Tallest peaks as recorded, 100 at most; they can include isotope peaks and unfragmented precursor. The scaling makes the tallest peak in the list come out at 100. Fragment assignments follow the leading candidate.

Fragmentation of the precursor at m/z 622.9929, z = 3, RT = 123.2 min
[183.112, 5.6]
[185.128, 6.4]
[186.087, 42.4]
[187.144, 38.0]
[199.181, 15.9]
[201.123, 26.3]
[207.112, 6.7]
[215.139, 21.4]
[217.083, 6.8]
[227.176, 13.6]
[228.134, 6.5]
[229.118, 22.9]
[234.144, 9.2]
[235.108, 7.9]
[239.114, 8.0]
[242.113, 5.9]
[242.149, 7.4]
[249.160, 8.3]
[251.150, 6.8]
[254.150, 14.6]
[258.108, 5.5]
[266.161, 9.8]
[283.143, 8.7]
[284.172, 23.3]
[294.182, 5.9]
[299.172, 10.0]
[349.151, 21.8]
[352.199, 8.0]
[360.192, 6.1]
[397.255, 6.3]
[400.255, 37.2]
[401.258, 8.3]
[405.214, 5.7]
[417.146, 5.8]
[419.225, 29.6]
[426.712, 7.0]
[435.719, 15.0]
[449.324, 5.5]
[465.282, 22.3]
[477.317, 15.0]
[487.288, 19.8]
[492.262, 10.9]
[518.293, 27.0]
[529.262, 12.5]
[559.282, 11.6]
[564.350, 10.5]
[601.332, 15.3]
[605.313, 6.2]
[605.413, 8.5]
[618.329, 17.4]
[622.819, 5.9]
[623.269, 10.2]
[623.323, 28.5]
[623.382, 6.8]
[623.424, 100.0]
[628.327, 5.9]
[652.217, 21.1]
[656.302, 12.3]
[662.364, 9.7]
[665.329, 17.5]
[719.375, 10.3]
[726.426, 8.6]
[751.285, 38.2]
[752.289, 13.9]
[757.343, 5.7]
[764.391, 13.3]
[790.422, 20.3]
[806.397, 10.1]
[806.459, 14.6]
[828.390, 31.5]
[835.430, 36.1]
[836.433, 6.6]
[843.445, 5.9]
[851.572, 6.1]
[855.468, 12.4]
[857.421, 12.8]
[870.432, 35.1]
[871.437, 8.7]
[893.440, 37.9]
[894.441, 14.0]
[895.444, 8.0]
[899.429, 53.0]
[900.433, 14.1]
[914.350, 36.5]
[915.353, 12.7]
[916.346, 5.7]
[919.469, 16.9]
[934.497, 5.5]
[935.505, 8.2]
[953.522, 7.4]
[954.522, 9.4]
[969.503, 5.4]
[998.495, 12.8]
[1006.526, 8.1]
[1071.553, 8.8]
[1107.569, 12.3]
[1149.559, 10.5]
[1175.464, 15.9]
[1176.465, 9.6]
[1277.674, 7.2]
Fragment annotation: 186.087 = b2; 893.440 = y9; 400.255 = y4; 349.151 = b3; 487.288 = y5; 618.329 = y6; 894.441 = y9 13C; 1107.569 = y11; 719.375 = y7; 401.258 = y4 13C; 1006.526 = y10; 895.444 = y9 13C2; 1277.674 = y13; 360.192 = y7²⁺
Suggested sequence: GQYLQGITISSTMSPGVK
How sure: 99%
Modified residues: none
Chemical formula: C81H135N21O27S
Calculated mass: 1865.9557 Da
Precursor error: +0.6 ppm
Intensity explained: 17%
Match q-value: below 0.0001
Protein: Large ribosomal subunit protein uL1 (rplA, Q8KG18)
Observed mass: 1865.957 Da
Residues the ladder does not order: G1-Q2, L4-Q5, G6-I7, P15-K18

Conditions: Sample organism: Chlorobaculum tepidum TLS. Experimental condition: material: whole cell lysate; time: 20 hours post incubation. The sample was digested using trypsin. The technique used to fragment the peptides was HCD.